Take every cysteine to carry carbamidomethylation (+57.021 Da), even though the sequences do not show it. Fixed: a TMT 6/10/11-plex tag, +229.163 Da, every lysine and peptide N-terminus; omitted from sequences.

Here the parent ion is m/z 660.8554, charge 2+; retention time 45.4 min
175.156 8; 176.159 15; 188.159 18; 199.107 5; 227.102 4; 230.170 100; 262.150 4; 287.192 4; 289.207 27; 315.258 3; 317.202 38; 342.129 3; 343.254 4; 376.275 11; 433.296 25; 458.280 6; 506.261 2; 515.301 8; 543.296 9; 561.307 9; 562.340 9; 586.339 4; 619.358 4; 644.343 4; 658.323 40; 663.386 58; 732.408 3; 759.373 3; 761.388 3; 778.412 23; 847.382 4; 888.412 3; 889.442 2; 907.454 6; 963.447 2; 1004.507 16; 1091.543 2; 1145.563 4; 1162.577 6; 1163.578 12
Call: SPEN[Deamidated]TEGK (confident, 99%)
PTMs: deamidation on N4
Mass error: -0.9 ppm
Backbone bonds with an ion: 7 of 7
Residues whose order the peaks leave open: none
Fragment assignments: 230.170 = cleaved tag, 663.386 = y4, 658.323 = b4, 317.202 = b1, 289.207 = a1, 433.296 = y2, 778.412 = y5, 1004.507 = y7, 376.275 = y1, 543.296 = b3, 562.340 = y3, 515.301 = a3, 907.454 = y6, 199.107 = int. PE-CO, 227.102 = int. PE, 888.412 = b6, 761.388 = y5-NH3, 342.129 = int. PEN[Deamidated], 759.373 = b5, 889.442 = y6-H2O

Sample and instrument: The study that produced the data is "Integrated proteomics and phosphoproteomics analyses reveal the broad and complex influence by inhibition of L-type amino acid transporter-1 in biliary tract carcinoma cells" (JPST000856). The sample originates from Homo sapiens. Recorded for this sample: strain: KKU-213; material: biliary tract cancer cells; extract: whole proteome. Enzyme: trypsin. The measurements were made on Q Exactive.